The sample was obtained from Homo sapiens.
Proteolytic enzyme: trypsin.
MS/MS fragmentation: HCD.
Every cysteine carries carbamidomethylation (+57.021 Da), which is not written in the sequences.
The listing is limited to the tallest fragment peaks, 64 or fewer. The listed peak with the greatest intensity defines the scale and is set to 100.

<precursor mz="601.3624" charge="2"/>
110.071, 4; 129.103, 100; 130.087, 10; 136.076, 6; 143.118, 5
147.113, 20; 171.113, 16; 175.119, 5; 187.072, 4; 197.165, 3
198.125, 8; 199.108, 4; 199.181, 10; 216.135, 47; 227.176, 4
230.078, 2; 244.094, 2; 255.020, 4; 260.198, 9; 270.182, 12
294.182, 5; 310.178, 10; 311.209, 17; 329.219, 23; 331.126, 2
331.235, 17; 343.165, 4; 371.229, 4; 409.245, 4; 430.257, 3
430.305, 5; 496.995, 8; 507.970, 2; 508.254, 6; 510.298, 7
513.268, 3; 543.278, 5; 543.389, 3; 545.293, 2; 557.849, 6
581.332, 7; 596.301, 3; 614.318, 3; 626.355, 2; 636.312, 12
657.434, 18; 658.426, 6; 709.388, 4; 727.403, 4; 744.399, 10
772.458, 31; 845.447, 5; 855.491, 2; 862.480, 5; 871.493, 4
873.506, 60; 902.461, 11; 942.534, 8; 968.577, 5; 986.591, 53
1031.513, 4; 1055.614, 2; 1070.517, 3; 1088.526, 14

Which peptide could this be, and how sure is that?
SKLTDNLVALK
Match confidence: almost certain, 99%
Competing matches: none in contention

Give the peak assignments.
m/z 147.113: y1
m/z 260.198: y2
m/z 331.235: y3
m/z 430.305: y4
m/z 543.389: y5
m/z 657.434: y6
m/z 772.458: y7
m/z 873.506: y8
m/z 986.591: y9
m/z 557.849: y10 2+
m/z 216.135: b2
m/z 329.219: b3
m/z 545.293: b5
m/z 871.493: b8
m/z 942.534: b9
m/z 1055.614: b10
m/z 129.103: y1-H2O
m/z 130.087: y1-NH3
m/z 855.491: y8-H2O
m/z 968.577: y9-H2O
m/z 198.125: b2-H2O
m/z 199.108: b2-NH3
m/z 311.209: b3-H2O
m/z 143.118: VA-CO internal
m/z 171.113: VA internal
m/z 230.078: DN internal
m/z 331.126: TDN internal
m/z 343.165: DNL internal

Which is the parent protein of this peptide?
Cyclin-dependent kinase 16 (CDK16, Q00536), residues 184 to 194.

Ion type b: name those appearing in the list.
b2, b3, b5, b8, b9 and b10.

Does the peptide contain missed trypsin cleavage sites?
Missed after K2; count 1.